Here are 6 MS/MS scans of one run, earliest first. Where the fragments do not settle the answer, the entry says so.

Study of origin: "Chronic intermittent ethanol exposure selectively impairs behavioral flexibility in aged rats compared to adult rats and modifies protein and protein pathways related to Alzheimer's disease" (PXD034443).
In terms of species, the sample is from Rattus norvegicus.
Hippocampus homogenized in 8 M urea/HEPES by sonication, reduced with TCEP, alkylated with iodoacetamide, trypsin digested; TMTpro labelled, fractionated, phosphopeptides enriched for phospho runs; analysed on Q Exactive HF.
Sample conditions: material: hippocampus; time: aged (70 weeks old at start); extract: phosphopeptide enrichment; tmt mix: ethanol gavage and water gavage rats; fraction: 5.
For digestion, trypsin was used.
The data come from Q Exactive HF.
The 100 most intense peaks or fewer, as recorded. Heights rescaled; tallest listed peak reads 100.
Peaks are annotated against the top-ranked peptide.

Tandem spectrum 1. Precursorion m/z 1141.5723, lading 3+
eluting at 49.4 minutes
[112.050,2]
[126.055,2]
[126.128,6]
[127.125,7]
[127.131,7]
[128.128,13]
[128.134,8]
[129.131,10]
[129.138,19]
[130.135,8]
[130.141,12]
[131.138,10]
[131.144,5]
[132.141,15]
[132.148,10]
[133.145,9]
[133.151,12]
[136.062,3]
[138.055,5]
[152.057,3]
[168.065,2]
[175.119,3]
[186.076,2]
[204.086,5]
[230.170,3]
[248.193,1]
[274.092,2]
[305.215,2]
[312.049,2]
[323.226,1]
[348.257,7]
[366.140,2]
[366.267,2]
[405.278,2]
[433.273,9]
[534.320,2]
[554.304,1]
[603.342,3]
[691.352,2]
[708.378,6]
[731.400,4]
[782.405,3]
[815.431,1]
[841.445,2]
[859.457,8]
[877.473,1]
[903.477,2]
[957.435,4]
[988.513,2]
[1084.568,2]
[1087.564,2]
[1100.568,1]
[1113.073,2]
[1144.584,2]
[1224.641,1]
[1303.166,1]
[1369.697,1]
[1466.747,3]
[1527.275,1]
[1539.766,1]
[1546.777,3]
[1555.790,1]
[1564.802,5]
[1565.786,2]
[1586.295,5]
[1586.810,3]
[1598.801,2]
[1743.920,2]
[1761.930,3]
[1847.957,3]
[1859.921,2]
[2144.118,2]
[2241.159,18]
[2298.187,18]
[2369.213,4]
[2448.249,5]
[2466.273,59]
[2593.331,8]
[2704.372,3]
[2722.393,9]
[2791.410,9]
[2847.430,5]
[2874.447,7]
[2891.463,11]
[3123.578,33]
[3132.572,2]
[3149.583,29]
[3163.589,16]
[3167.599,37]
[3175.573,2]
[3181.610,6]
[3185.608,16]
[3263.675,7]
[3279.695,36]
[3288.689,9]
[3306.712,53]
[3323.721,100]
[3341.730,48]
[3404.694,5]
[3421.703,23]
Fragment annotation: 126.128: tag reporter; 127.125: tag reporter; 127.131: tag reporter; 128.128: tag reporter; 128.134: tag reporter; 129.131: tag reporter; 129.138: tag reporter; 130.135: tag reporter; 130.141: tag reporter; 131.138: tag reporter; 131.144: tag reporter; 132.141: tag reporter; 132.148: tag reporter; 133.145: tag reporter; 133.151: tag reporter; 175.119: y1; 305.215: intact tag; 405.278: a1; 433.273: b1; 534.320: b2; 554.304: y5; 603.342: b3-98; 691.352: y7-17; 708.378: y7; 731.400: b4-98; 782.405: y16^2+; 859.457: b5-98; 957.435: b5; 988.513: y19^2+; 1084.568: b8-98; 1087.564: y11; 1144.584: y12; 1369.697: y14; 1466.747: y15; 1546.777: y16-17; 1761.930: b14-98; 1847.957: y18; 1859.921: b14; 2144.118: y21; 2241.159: y22; 2298.187: y23; 2369.213: y24; 2466.273: y25; 2722.393: y27; 2791.410: y28-98
Peptide: [TMTpro]-QTS[Phospho]QQPAGPPAQQRPPPQGGPPQPGPGPQR
Est. probability: 0.98
Calculated mass: 3421.6965 Da
Error: -0.4 ppm
Matched intensity: 39%
Precursor neutral mass: 3421.695 Da

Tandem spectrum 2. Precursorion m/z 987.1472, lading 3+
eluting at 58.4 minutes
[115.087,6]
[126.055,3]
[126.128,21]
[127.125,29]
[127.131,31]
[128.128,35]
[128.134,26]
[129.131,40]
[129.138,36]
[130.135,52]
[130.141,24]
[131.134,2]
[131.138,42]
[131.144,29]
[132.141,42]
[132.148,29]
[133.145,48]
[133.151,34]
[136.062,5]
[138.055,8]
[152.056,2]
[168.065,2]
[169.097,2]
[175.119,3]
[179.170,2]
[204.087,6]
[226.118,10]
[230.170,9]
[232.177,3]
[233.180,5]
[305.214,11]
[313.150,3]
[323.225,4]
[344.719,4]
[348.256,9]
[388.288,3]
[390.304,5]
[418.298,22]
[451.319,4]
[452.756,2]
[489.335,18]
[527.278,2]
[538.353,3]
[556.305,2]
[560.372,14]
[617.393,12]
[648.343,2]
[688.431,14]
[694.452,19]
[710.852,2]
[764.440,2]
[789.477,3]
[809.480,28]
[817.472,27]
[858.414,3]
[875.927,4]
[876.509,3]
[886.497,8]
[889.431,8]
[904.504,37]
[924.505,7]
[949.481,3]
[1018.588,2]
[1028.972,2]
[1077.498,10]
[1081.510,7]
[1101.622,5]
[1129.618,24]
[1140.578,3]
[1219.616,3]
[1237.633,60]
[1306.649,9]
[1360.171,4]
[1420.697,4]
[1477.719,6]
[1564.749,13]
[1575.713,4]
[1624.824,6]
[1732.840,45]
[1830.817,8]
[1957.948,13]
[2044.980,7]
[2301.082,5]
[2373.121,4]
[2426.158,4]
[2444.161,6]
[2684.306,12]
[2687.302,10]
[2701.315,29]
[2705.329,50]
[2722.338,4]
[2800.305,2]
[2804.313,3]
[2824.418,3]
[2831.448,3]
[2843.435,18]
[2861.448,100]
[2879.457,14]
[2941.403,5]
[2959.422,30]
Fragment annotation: 126.128: tag reporter; 127.125: tag reporter; 127.131: tag reporter; 128.128: tag reporter; 128.134: tag reporter; 129.131: tag reporter; 129.138: tag reporter; 130.135: tag reporter; 130.141: tag reporter; 131.134: tag reporter; 131.138: tag reporter; 131.144: tag reporter; 132.141: tag reporter; 132.148: tag reporter; 133.145: tag reporter; 133.151: tag reporter; 169.097: internal-PA; 226.118: internal-PQ; 305.214: intact tag; 313.150: internal-SPQ; 390.304: a1; 418.298: b1; 451.319: y1; 489.335: b2; 527.278: y6^2+; 538.353: y2; 560.372: b3; 617.393: b4; 688.431: b5; 694.452: y3; 710.852: y10-98^2+; 789.477: a6; 809.480: y4; 817.472: b6; 876.509: a7; 886.497: b7-18; 904.504: b7; 924.505: y5; 1101.622: a9; 1129.618: b9; 1140.578: y7; 1219.616: y8-18; 1237.633: y8; 1306.649: y9-98; 1420.697: y10-98; 1477.719: y11-98; 1564.749: y12-98; 1624.824: b15-98; 1732.840: y14-98; 1830.817: y14; 1957.948: y16-98; 2044.980: y17-98; 2373.121: y21-98; 2444.161: y22-98; 2959.422: precursor
Peptide: [TMTpro]-LAAGAESPQPASGNS[Phospho]PSEDDRSK[TMTpro]
Est. probability: 0.99
Calculated mass: 2958.4217 Da
Error: -0.7 ppm
Matched intensity: 72%
Precursor neutral mass: 2958.420 Da

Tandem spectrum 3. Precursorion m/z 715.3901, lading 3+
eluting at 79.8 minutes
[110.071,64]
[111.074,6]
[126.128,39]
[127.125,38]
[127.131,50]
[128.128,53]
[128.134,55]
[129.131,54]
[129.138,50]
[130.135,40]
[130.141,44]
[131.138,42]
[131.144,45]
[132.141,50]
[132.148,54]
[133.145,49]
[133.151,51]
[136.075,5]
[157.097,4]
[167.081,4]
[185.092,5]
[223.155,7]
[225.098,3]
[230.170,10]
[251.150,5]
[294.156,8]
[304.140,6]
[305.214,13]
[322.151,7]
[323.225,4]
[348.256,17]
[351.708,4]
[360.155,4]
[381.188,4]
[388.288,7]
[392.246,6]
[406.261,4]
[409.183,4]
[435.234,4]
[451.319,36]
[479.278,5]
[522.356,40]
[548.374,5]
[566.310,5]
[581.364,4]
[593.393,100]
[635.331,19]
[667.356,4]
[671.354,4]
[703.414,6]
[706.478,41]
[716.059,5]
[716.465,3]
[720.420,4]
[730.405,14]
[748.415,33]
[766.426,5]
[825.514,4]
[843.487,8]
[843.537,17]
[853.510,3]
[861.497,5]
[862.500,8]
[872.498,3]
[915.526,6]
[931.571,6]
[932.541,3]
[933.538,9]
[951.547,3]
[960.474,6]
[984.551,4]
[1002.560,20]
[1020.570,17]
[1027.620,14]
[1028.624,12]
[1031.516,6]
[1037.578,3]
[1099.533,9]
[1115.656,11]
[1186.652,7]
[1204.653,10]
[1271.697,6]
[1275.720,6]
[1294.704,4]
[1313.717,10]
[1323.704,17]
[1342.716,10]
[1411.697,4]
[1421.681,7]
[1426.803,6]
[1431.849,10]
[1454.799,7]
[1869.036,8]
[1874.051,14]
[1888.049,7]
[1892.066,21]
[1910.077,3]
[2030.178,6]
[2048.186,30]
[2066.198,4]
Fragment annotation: 110.071: H immonium; 111.074: H immonium iso1; 126.128: tag reporter; 127.125: tag reporter; 127.131: tag reporter; 128.128: tag reporter; 128.134: tag reporter; 129.131: tag reporter; 129.138: tag reporter; 130.135: tag reporter; 130.141: tag reporter; 131.138: tag reporter; 131.144: tag reporter; 132.141: tag reporter; 132.148: tag reporter; 133.145: tag reporter; 133.151: tag reporter; 157.097: internal-SP-28; 167.081: internal-SP-18; 185.092: internal-SP; 223.155: internal-HI-28; 225.098: internal-SH; 251.150: internal-HI; 304.140: internal-PSH-18; 305.214: intact tag; 322.151: internal-PSH; 392.246: b1; 409.183: internal-SPSH; 435.234: internal-PSHI; 451.319: y1; 479.278: b2; 522.356: y2; 566.310: b3; 593.393: y3; 635.331: b4-98; 706.478: y4; 748.415: b5-98; 843.537: y5; 861.497: b6-98; 932.541: b7-98; 1027.620: y7; 1028.624: y7 iso1; 1099.533: b8-18
Peptide: [TMTpro]-SSSS[Phospho]LLASPSHIAAK[TMTpro]
Est. probability: 0.95
Calculated mass: 2143.1535 Da
Error: -2.4 ppm
Matched intensity: 73%
Precursor neutral mass: 2143.148 Da

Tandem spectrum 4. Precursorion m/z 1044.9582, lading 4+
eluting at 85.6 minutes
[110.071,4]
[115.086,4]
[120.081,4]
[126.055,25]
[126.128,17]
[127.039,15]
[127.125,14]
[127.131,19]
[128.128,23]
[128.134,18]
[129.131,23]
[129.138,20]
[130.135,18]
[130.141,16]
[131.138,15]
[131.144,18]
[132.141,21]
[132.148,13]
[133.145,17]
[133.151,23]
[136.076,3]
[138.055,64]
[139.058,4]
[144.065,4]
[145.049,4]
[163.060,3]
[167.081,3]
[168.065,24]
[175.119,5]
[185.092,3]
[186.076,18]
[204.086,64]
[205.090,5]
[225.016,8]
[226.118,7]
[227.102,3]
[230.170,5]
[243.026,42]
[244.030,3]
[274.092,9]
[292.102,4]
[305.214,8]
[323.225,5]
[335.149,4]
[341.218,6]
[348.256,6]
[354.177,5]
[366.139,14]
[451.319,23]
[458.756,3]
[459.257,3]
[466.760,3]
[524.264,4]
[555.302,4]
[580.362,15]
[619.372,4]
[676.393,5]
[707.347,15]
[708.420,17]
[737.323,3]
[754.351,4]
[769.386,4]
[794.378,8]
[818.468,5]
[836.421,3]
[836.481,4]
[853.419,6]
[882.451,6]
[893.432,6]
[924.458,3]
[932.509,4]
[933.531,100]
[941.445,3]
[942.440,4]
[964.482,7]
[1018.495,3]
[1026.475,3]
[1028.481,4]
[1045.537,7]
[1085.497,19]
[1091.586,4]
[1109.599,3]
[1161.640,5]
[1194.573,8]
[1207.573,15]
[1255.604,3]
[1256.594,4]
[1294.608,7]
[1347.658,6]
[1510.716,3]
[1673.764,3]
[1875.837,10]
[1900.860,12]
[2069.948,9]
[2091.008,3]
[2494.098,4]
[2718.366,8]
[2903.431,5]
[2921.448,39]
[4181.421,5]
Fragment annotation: 110.071: H immonium; 120.081: F immonium; 126.128: tag reporter; 127.125: tag reporter; 127.131: tag reporter; 128.128: tag reporter; 128.134: tag reporter; 129.131: tag reporter; 129.138: tag reporter; 130.135: tag reporter; 130.141: tag reporter; 131.138: tag reporter; 131.144: tag reporter; 132.141: tag reporter; 132.148: tag reporter; 133.145: tag reporter; 133.151: tag reporter; 136.076: Y immonium; 175.119: y1; 305.214: intact tag; 354.177: y6^2+; 466.760: b5^2+; 707.347: y6; 794.378: y7; 932.509: b5; 941.445: y8; 1028.481: y9; 1085.497: y10; 1255.604: y12; 1347.658: b8; 1510.716: b9; 1900.860: b13
Peptide: [TMTpro]-LRNEDYHDYSSTDVS[Phospho]PEESPSEGLGSFSPGSYQR
Est. probability: 0.40
Lower-ranked matches: [TMTpro]-LRNEDYHDYSSTDVSPEES[Phospho]PSEGLGSFSPGSYQR (0.35); [TMTpro]-LRNEDYHDYSSTDVSPEESPS[Phospho]EGLGSFSPGSYQR (0.10)
Precursor neutral mass: 4175.804 Da

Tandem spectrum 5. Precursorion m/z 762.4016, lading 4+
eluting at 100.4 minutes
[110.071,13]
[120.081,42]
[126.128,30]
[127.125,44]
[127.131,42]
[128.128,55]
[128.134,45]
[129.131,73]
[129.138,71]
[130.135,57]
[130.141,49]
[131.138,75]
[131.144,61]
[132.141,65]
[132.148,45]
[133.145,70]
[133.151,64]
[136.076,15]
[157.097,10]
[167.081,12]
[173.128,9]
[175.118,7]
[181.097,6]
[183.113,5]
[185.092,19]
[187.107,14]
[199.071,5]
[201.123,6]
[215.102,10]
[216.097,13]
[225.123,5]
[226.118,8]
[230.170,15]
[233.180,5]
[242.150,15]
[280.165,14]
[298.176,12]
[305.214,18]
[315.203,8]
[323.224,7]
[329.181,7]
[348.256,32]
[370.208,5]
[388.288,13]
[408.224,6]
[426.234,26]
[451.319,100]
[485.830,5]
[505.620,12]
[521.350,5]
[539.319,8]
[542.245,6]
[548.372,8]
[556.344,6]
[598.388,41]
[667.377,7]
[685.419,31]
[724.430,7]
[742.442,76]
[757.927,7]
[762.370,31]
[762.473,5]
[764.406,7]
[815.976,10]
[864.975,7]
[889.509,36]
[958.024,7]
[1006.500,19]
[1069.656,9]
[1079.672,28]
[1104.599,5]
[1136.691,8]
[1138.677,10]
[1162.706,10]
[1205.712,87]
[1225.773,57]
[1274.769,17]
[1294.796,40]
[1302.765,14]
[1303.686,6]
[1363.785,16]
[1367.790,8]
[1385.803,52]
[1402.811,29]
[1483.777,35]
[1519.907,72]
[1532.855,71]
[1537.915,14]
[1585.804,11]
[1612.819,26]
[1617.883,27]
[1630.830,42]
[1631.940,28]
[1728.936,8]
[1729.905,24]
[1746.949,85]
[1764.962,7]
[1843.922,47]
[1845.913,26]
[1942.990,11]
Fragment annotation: 120.081: F immonium; 126.128: tag reporter; 127.125: tag reporter; 127.131: tag reporter; 128.128: tag reporter; 128.134: tag reporter; 129.131: tag reporter; 129.138: tag reporter; 130.135: tag reporter; 130.141: tag reporter; 131.138: tag reporter; 131.144: tag reporter; 132.141: tag reporter; 132.148: tag reporter; 133.145: tag reporter; 133.151: tag reporter; 305.214: intact tag; 329.181: internal-TQV; 426.234: internal-PTQV; 451.319: y1; 598.388: y2; 685.419: y3; 724.430: y4-18; 742.442: y4; 764.406: y11-18^2+; 815.976: b11-98^2+; 889.509: y5; 1079.672: b5; 1104.599: y7; 1136.691: b6; 1205.712: b7-98; 1302.765: b8-98; 1303.686: b7; 1483.777: b9-18; 1612.819: b10-17
Peptide: [TMTpro]-K[TMTpro]LGGDGS[Phospho]PTQVDVSQFGSFK[TMTpro]
Est. probability: 0.85
Lower-ranked matches: [TMTpro]-K[TMTpro]LGGDGSPT[Phospho]QVDVSQFGSFK[TMTpro] (0.05)
Calculated mass: 3045.5994 Da
Error: -7.2 ppm
Matched intensity: 56%
Precursor neutral mass: 3045.577 Da

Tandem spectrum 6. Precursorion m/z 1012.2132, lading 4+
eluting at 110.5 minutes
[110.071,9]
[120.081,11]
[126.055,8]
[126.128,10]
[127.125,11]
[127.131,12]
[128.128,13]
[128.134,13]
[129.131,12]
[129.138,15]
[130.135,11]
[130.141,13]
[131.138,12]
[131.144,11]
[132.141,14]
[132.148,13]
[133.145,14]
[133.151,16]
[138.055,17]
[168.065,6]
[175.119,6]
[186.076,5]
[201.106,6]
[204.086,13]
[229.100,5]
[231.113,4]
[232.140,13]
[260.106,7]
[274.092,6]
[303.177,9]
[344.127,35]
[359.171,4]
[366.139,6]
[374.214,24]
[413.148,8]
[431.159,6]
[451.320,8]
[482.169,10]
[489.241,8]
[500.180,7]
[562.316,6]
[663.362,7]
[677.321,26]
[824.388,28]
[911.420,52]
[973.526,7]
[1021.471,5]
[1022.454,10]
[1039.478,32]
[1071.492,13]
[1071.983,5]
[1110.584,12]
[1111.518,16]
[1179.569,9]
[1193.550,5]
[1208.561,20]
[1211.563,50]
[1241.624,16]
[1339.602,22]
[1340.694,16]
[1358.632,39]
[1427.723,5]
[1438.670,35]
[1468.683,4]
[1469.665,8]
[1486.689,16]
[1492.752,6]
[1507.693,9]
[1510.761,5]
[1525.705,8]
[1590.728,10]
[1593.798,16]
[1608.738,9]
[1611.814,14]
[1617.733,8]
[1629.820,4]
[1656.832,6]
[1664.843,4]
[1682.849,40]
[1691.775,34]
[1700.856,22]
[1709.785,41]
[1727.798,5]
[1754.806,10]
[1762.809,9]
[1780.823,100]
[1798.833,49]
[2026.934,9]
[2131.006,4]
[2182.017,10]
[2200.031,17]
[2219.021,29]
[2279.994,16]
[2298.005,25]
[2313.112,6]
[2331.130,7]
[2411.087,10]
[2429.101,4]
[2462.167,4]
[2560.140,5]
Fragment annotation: 110.071: H immonium; 120.081: F immonium; 126.128: tag reporter; 127.125: tag reporter; 127.131: tag reporter; 128.128: tag reporter; 128.134: tag reporter; 129.131: tag reporter; 129.138: tag reporter; 130.135: tag reporter; 130.141: tag reporter; 131.138: tag reporter; 131.144: tag reporter; 132.141: tag reporter; 132.148: tag reporter; 133.145: tag reporter; 133.151: tag reporter; 175.119: y1; 201.106: internal-PM-28; 229.100: internal-PM; 232.140: y2; 260.106: internal-MQ; 303.177: y3; 344.127: internal-PMD; 374.214: y4; 431.159: internal-PMDS; 489.241: y5; 562.316: b3-98; 663.362: b4-98; 677.321: y7; 824.388: y8; 911.420: y9; 973.526: b7-98; 1021.471: y10-18; 1022.454: y10-17; 1039.478: y10; 1110.584: b8-98; 1193.550: y12-18; 1208.561: b8; 1211.563: y12; 1241.624: b9-98; 1339.602: b9; 1340.694: b10-98; 1358.632: y13; 1427.723: b11-98; 1438.670: b10; 1469.665: y14-17; 1486.689: y14; 1507.693: b11-18; 1525.705: b11; 1608.738: b12-18; 1617.733: y15; 1629.820: b13-98; 1700.856: b14-98; 1709.785: b13-18; 1727.798: b13; 1780.823: b14-18; 1798.833: b14; 2026.934: b16; 2131.006: b18-98; 2298.005: b19-18; 2331.130: b20-98; 2411.087: b20-18; 2429.101: b20; 2462.167: b21-98; 2560.140: b21
Peptide: [TMTpro]-STS[Phospho]TPNVHMVSTTAPMDSSLMQFTAQSFSTDAAGR
Est. probability: 0.40
Lower-ranked matches: [TMTpro]-STST[Phospho]PNVHMVSTTAPMDSSLMQFTAQSFSTDAAGR (0.40); [TMTpro]-ST[Phospho]STPNVHMVSTTAPMDSSLMQFTAQSFSTDAAGR (0.20)
Precursor neutral mass: 4044.824 Da